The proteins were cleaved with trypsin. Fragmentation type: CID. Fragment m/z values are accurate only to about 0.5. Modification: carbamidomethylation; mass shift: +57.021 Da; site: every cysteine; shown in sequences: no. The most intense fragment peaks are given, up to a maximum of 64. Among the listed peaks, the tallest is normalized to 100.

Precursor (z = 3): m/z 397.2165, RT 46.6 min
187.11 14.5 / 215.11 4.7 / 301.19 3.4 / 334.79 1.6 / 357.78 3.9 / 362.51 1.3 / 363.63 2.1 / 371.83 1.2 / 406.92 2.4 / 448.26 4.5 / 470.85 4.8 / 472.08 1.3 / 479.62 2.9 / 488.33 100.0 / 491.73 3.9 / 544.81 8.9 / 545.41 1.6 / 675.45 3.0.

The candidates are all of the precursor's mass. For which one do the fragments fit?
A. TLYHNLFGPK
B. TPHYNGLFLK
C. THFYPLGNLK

Candidate A, TLYHNLFGPK.

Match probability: 0.99
Explained peaks: y3 301.19; y4 448.26; y6 675.45; y7(2+) 406.92; y8(2+) 488.33; y9(2+) 544.81; b2 215.11; a2 187.11